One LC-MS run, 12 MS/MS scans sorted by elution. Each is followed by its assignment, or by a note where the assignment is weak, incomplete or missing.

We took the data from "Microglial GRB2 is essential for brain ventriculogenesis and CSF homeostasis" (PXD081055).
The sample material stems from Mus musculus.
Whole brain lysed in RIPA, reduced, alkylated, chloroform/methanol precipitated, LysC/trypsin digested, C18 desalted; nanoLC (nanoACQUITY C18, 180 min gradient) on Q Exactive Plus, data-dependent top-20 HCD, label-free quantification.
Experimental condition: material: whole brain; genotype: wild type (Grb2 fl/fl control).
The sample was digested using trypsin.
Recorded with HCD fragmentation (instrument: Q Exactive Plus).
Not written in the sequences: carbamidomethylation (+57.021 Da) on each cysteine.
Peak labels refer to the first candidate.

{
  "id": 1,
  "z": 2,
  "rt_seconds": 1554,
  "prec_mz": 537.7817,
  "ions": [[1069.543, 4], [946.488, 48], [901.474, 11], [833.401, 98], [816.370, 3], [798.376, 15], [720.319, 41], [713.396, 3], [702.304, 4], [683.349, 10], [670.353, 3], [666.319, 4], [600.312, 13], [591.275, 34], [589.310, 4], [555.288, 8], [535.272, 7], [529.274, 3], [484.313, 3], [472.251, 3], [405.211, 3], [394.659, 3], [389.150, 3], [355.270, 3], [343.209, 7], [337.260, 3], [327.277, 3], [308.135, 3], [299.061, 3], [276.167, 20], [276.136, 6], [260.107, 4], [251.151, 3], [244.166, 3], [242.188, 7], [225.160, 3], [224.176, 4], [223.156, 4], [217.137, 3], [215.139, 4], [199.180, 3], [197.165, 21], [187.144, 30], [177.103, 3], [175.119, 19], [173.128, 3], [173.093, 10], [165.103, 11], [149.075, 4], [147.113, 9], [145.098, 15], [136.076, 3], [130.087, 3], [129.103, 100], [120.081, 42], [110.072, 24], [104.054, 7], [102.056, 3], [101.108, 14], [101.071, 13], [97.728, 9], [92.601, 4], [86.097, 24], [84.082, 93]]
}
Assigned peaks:
y1: 175.119
y3: 343.209
y4: 472.251
y5: 600.312
y6: 713.396
y8: 901.474
b2: 173.093
a2: 145.098
imm(L/I): 86.097
imm(Q): 101.071
imm(E): 102.056
Match: TASTIQEPAR isolated at M+1 (uncertain, 60%)
Observed mass: 1073.549 Da (M+1 peak)

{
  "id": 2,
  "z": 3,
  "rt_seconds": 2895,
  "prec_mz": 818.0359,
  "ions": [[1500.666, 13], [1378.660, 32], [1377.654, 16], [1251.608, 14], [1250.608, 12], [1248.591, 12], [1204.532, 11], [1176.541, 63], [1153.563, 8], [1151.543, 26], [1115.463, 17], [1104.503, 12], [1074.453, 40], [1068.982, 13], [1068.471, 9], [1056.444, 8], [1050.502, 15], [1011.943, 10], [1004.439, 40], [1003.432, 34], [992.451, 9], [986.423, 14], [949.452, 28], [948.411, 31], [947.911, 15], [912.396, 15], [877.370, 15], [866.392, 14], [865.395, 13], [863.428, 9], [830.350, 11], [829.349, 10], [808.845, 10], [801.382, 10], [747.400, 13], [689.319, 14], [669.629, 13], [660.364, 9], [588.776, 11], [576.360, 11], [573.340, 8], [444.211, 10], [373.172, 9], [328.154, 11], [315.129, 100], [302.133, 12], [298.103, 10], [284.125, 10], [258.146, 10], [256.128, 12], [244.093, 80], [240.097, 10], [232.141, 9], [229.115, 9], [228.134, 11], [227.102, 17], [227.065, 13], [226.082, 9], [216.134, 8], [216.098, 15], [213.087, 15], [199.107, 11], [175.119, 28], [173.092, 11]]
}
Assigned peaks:
y1: 175.119
y5: 573.340
y6: 660.364
y7: 747.400
y9: 949.452
y10: 1050.502
y11: 1151.543
y13: 1377.654
y13++: 689.319
b8: 829.349
b10: 1003.432
b11: 1074.453
b4-H2O++: 213.087
b11-H2O: 1056.444
internal SAP: 256.128
internal SSPT: 373.172
b8 13C: 830.350
b10 13C: 1004.439
y13 13C: 1378.660
Match: HTGM[Oxidation]ASIDSSAPETTSDSSPTLSR isolated at M+1 (probable, 90%)
Modifications: oxidation on M4
Monoisotopic mass: 2450.0867 Da
Explained intensity: 33%
Backbone bonds with an ion: 10 of 23
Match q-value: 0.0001
Source protein: Zinc finger SWIM domain-containing protein 8 (Zswim8, Q3UHH1)
Observed mass: 2451.086 Da (M+1 peak)

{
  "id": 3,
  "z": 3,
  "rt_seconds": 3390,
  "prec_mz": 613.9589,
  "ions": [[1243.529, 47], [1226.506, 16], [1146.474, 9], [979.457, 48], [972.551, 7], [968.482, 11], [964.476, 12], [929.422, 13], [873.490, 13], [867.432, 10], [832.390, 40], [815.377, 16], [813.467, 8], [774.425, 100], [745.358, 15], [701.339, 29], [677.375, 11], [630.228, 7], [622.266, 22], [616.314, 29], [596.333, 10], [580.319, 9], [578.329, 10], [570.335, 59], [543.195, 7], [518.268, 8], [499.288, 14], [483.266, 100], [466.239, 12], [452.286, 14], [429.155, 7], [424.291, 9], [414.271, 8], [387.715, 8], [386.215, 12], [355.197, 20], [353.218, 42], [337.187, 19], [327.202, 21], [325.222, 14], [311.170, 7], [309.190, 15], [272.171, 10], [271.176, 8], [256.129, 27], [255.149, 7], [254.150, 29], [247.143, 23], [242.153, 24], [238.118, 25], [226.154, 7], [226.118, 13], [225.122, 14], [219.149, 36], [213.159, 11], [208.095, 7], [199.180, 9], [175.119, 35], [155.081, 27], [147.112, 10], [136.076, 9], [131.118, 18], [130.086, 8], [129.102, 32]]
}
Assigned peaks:
y1: 175.119
y2: 272.171
y4: 386.215
y5: 483.266
y7: 701.339
y8: 815.377
y9: 929.422
y11: 1146.474
y12: 1243.529
y12++: 622.266
b2: 242.153
b6: 596.333
y5-NH3: 466.239
y12-NH3: 1226.506
b2-NH3: 225.122
b6-H2O: 578.329
internal PGT-H2O: 238.118
internal VPG: 254.150
internal PGT: 256.129
internal PGTV: 355.197
internal PGCN: 429.155
internal PGCNN: 543.195
internal PGCNNS: 630.228
Match: IQPGTVPGCNNSMPGGPR isolated at M+1 (secure, 99%)
Modifications: only the fixed ones
Monoisotopic mass: 1837.8563 Da
Explained intensity: 39%
Backbone bonds with an ion: 10 of 17
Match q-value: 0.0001
Source protein: Phospholipid phosphatase-related protein type 4 (Plppr4, Q7TME0)
Observed mass: 1838.855 Da (M+1 peak)

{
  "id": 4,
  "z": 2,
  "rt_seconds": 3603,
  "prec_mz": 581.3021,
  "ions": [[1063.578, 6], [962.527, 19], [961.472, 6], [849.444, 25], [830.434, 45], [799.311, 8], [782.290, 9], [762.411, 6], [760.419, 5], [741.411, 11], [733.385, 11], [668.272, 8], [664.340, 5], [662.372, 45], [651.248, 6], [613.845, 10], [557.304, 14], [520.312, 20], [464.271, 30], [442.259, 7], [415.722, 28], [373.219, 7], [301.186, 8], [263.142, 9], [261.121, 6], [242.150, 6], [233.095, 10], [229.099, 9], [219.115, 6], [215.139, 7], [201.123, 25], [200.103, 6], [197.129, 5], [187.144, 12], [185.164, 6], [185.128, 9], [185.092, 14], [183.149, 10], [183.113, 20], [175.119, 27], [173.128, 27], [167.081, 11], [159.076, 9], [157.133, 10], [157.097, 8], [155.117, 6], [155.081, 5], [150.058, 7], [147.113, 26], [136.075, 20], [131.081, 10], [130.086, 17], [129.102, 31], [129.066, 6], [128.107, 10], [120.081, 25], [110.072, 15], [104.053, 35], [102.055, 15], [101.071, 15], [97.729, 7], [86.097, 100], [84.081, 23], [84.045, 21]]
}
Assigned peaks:
y1: 175.119
y7: 733.385
y8: 830.434
y8++: 415.722
y9: 961.472
b2: 201.123
b2-H2O: 183.113
a2: 173.128
imm(E-H2O): 84.045
imm(L/I): 86.097
imm(E): 102.055
imm(M): 104.053
Match: VTMPGETLASR (favoured, 65%)
Observed mass: 1160.590 Da

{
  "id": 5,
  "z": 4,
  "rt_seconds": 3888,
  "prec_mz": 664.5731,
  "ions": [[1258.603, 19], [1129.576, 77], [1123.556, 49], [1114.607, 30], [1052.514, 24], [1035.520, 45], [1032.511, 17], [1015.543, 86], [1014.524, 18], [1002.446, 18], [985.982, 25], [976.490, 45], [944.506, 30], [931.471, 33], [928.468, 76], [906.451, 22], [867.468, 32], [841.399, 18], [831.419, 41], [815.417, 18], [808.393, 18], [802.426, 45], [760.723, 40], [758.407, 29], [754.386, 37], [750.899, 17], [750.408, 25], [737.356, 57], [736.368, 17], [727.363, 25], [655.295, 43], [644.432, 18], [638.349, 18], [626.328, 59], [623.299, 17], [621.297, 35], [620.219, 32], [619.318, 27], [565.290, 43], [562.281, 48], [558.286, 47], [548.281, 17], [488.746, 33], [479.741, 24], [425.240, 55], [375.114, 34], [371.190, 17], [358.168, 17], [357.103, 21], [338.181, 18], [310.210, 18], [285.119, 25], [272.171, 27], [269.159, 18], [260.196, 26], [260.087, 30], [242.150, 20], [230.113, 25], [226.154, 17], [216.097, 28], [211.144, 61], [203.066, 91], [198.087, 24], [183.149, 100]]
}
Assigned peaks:
y2: 260.196
y7: 802.426
y8: 931.471
y9: 1032.511
y10: 1129.576
y10++: 565.290
y11: 1258.603
y14++: 815.417
y16++: 928.468
y16+++: 619.318
y17++: 985.982
y18++: 1035.520
y20+++: 760.723
b2: 203.066
b3: 260.087
b4: 375.114
y11-NH3++: 621.297
b4-H2O: 357.103
internal PIV: 310.210
internal DPIV: 425.240
internal PEKDKE: 727.363
Match: SDGDPIVDPEKDKEPTEGQEEVLK isolated at M+1 (secure, 99%)
Modifications: none
Monoisotopic mass: 2653.2607 Da
Explained intensity: 37%
Backbone bonds with an ion: 13 of 23
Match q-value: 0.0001
Source protein: SWI/SNF complex subunit SMARCC2 (Smarcc2, Q6PDG5)
Observed mass: 2654.263 Da (M+1 peak)

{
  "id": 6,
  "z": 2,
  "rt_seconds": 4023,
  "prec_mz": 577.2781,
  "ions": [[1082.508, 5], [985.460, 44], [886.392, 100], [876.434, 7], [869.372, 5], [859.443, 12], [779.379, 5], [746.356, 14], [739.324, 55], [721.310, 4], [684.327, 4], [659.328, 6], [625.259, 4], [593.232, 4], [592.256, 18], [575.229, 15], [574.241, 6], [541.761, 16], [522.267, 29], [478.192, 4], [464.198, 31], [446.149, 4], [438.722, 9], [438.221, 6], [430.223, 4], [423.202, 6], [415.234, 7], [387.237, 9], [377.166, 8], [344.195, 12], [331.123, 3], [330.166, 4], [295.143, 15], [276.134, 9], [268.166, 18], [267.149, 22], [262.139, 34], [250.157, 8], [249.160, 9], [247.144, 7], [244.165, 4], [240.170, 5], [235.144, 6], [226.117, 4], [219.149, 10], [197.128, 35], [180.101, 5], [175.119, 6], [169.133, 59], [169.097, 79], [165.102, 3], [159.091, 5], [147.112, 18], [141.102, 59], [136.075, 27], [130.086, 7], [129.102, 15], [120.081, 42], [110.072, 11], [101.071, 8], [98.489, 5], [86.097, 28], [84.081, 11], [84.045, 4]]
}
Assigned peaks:
y1: 147.112
y2: 262.139
y3: 377.166
y4: 464.198
y5: 592.256
y6: 739.324
y7: 886.392
y8: 985.460
y9: 1082.508
y9++: 541.761
b2: 169.097
b3: 268.166
b4: 415.234
y1-H2O: 129.102
y1-NH3: 130.086
y5-H2O: 574.241
y5-NH3: 575.229
y6-H2O: 721.310
y7-NH3: 869.372
b3-H2O: 250.157
a2: 141.102
a3: 240.170
a4: 387.237
internal PV-CO: 169.133
internal PV: 197.128
internal VF-CO: 219.149
internal VF: 247.144
internal FF-CO: 267.149
internal FQ: 276.134
internal FF: 295.143
internal QSD: 331.123
internal PVF: 344.195
internal FFQ: 423.202
internal QSDD: 446.149
internal FQSD: 478.192
internal VFFQ: 522.267
imm(Q-NH3): 84.045
imm(K-NH3): 84.081
imm(Q): 101.071
imm(F): 120.081
Match: APVFFQSDDK (secure, 99%)
Modifications: none
Monoisotopic mass: 1152.5451 Da
Error: -3.0 ppm
Explained intensity: 82%
Backbone bonds with an ion: 9 of 9
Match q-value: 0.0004
Source protein: Microtubule-associated protein 2 (Map2, P20357)
Observed mass: 1152.542 Da

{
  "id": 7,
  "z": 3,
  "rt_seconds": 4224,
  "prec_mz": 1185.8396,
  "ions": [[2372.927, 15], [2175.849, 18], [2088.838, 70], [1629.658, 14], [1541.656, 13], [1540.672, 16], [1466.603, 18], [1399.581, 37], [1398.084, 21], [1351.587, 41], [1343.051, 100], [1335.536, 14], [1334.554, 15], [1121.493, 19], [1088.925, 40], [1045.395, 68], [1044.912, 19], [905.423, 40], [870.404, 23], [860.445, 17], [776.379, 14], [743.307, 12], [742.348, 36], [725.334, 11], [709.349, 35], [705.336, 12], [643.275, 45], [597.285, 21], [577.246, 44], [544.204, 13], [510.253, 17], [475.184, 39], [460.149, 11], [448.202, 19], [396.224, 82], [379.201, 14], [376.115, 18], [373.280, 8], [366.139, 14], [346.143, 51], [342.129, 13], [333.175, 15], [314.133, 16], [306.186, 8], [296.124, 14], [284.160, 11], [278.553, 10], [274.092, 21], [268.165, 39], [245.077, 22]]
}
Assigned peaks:
y3: 333.175
y4: 448.202
y5: 577.246
y6: 705.336
y7: 776.379
y8: 905.423
y10: 1121.493
y12: 1351.587
y13: 1466.603
y14: 1629.658
y18: 2088.838
y18++: 1044.912
y19: 2175.849
y24++: 1343.051
y28++: 1540.672
b3: 346.143
b4: 475.184
b6: 643.275
b7: 742.348
b8: 870.404
y12-NH3: 1334.554
y25-H2O++: 1398.084
internal DE: 245.077
internal PAV: 268.165
internal PVS: 284.160
internal PSE-H2O: 296.124
internal PSE: 314.133
internal DEP: 342.129
internal MDE: 376.115
internal PAVQ: 396.224
internal PSCD: 460.149
internal PSEPV: 510.253
internal PSEPVS: 597.285
Match: VMDEPAVQPSEPVSPSCDYDTETDEAKEDDAK isolated at M+1 (secure, 99%)
Modifications: only the fixed ones
Monoisotopic mass: 3553.4872 Da
Explained intensity: 73%
Backbone bonds with an ion: 17 of 31
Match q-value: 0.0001
Source protein: Diacylglycerol kinase eta (Dgkh, D3YXJ0)
Observed mass: 3554.497 Da (M+1 peak)

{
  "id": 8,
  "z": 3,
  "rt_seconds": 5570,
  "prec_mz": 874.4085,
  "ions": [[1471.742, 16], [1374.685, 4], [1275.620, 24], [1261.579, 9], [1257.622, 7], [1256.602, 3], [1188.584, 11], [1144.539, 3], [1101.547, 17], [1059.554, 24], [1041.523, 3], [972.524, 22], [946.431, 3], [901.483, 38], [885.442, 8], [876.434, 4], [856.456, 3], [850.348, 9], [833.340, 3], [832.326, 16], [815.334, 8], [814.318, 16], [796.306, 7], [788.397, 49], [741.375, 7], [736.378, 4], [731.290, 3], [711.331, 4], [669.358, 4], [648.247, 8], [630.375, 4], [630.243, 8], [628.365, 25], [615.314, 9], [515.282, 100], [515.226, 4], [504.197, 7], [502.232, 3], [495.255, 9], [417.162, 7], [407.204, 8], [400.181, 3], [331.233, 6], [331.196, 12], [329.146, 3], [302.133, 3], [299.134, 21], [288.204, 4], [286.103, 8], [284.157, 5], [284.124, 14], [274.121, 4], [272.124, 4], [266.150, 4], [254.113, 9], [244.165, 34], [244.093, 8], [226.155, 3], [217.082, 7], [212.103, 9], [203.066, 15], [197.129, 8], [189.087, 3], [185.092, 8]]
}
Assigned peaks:
y2: 244.165
y3: 331.196
y5: 515.282
y6: 628.365
y7: 788.397
y8: 901.483
y9: 972.524
y10: 1059.554
y11: 1188.584
y12: 1275.620
y13: 1374.685
y14: 1471.742
y14++: 736.378
y17++: 885.442
b2: 203.066
b3: 302.133
b4: 417.162
b5: 504.197
b7: 648.247
b9: 850.348
y2-H2O: 226.155
y10-H2O: 1041.523
y12-H2O: 1257.622
y17-H2O++: 876.434
b3-H2O: 284.124
b7-H2O: 630.243
b8-H2O: 731.290
b9-H2O: 832.326
internal SP: 185.092
internal ST: 189.087
internal PV: 197.129
internal PN: 212.103
internal SE: 217.082
internal PSS-H2O: 254.113
internal PSS: 272.124
internal LC: 274.121
internal PNS: 299.134
internal TPNS: 400.181
internal PNSPV: 495.255
Match: DSVDSGSTTPNSPVSESALCIPSSPK isolated at M+2 (secure, 99%)
Modifications: only the fixed ones
Monoisotopic mass: 2618.2018 Da
Explained intensity: 79%
Backbone bonds with an ion: 18 of 25
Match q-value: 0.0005
Source protein: Metabotropic glutamate receptor 5 (Grm5, Q3UVX5)
Observed mass: 2620.204 Da (M+2 peak)

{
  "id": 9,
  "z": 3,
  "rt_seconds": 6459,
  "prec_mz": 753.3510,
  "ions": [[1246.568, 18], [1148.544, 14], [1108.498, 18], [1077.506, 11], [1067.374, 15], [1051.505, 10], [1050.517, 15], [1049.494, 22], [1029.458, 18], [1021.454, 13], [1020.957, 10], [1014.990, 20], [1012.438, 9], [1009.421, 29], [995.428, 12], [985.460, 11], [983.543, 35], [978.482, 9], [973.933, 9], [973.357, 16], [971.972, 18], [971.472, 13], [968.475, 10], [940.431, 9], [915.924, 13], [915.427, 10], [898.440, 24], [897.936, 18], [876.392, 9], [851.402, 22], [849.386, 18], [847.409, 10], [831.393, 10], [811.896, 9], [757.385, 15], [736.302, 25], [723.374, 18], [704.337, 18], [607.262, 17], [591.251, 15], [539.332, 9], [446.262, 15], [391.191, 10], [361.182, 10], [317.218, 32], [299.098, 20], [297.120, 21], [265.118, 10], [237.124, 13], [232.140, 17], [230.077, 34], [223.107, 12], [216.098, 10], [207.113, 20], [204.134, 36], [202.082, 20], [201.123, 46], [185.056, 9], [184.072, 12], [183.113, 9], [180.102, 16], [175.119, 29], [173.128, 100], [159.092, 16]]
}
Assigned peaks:
y1: 175.119
y3: 391.191
y5: 607.262
y6: 736.302
y7: 849.386
y8: 1009.421
y9: 1108.498
b7: 757.385
b9: 1049.494
b10: 1148.544
b12++: 704.337
y7-H2O: 831.393
Match: KNNADTLYEVVCLESESER isolated at M+2 (probable, 90%)
Modifications: only the fixed ones
Monoisotopic mass: 2255.0376 Da
Explained intensity: 20%
Backbone bonds with an ion: 9 of 18
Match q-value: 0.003
Source protein: Rab GTPase-activating protein 1 (Rabgap1, A2AWA9)
Observed mass: 2257.031 Da (M+2 peak)

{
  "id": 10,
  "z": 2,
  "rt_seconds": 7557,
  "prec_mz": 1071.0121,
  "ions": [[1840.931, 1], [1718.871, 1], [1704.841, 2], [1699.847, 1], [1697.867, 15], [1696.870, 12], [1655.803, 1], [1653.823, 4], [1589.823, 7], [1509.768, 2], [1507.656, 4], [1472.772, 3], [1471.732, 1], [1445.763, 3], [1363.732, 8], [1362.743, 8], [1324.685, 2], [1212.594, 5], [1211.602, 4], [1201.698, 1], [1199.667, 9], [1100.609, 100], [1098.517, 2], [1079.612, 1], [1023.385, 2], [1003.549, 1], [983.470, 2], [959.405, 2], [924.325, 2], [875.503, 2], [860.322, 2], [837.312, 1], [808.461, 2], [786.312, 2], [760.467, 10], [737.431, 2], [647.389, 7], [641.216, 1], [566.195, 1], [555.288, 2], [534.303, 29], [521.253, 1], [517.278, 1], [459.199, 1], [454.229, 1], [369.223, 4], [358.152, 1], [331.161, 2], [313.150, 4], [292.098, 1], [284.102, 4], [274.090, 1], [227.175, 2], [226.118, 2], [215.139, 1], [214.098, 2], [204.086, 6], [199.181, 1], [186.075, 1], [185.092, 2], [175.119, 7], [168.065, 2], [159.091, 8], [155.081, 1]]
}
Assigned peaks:
y1: 175.119
y4: 534.303
y5: 647.389
y6: 760.467
y7: 875.503
y8: 1003.549
y9: 1100.609
y10: 1199.667
y11: 1362.743
y12: 1509.768
y14: 1653.823
b3: 358.152
y4-NH3: 517.278
y14-CH4SO: 1589.823
y15-CH4SO: 1718.871
b2-NH3: 284.102
b8-NH3: 924.325
b9-NH3: 1023.385
internal LL-CO: 199.181
internal PQ: 226.118
internal LL: 227.175
internal GSM[Oxidation]: 292.098
internal PQDL: 454.229
imm(W): 159.091
Match: WNGEGSM[Oxidation]YVPQDLLPVYR isolated at M+1 (secure, 99%)
Modifications: oxidation on M7
Monoisotopic mass: 2139.0095 Da
Explained intensity: 65%
Backbone bonds with an ion: 12 of 17
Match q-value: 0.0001
Source protein: Pyridoxal kinase (Pdxk, Q8K183)
Observed mass: 2140.010 Da (M+1 peak)

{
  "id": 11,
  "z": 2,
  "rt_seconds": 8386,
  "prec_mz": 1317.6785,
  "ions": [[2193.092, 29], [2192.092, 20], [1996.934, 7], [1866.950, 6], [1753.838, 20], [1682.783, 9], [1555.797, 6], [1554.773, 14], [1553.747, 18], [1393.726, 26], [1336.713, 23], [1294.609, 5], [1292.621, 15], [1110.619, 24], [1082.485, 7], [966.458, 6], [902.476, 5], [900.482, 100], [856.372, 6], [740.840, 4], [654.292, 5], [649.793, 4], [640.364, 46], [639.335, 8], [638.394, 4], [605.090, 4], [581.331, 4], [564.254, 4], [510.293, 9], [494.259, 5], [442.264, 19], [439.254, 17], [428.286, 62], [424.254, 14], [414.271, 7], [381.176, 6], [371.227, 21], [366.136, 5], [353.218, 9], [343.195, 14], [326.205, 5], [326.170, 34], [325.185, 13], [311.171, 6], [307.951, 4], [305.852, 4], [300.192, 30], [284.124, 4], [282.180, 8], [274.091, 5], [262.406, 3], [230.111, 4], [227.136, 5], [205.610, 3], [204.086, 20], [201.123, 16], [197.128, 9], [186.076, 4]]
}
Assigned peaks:
y4: 428.286
y6: 640.364
y8: 900.482
y10: 1110.619
y12: 1336.713
y13: 1393.726
y14: 1553.747
y16: 1753.838
y17: 1866.950
y20: 2192.092
b2: 201.123
b3: 300.192
b4: 371.227
b5: 442.264
b7: 638.394
b3-H2O: 282.180
b4-H2O: 353.218
b5-H2O: 424.254
a5: 414.271
internal PV: 197.128
internal GPE: 284.124
internal PVE: 326.170
internal GPEP: 381.176
internal PVEI: 439.254
internal PDPAL: 494.259
internal PVEIA: 510.293
internal PVEIAE: 639.335
y20 13C: 2193.092
Match: SLVAAPVEIAECGPEPIPYPDPALK isolated at M+1 (secure, 99%)
Modifications: only the fixed ones
Monoisotopic mass: 2632.3458 Da
Explained intensity: 75%
Backbone bonds with an ion: 14 of 24
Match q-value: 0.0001
Source protein: Neurobeachin (Nbea, Q9EPN1)
Observed mass: 2633.342 Da (M+1 peak)

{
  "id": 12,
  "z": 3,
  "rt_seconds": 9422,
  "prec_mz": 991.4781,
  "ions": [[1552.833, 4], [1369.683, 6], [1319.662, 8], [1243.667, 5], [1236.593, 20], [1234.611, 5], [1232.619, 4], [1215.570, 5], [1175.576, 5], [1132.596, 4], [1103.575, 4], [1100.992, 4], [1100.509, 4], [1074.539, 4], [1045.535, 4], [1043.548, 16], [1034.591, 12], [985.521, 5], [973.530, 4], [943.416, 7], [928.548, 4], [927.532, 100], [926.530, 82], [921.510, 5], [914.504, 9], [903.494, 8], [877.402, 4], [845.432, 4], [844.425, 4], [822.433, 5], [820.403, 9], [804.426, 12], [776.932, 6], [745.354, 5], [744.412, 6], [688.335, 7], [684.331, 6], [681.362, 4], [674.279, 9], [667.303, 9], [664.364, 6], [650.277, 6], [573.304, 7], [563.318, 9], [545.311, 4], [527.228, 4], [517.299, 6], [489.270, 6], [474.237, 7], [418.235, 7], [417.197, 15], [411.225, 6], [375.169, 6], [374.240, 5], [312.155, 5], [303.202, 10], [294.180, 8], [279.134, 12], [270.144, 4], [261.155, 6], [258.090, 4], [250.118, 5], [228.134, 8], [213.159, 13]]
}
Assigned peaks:
y2: 261.155
y3: 374.240
y4: 489.270
y7: 877.402
y9: 1103.575
y10: 1232.619
y11: 1369.683
b2: 213.159
b4-H2O: 411.225
Match: VLESIN[Deamidated]VQM[Oxidation]DENTLHEILCEVDLNK (outside chance, 30%); else VLESINVQM[Oxidation]DENTLHEILCEVDLNK isolated at M+1 (outside chance, 25%); else VLESINVQM[Oxidation]DEN[Deamidated]TLHEILCEVDLNK (outside chance, 25%); else VLESINVQ[Deamidated]M[Oxidation]DENTLHEILCEVDLNK (outside chance, 5%)
Source protein: Glycerol-3-phosphate dehydrogenase, mitochondrial (Gpd2, Q64521)
Observed mass: 2971.412 Da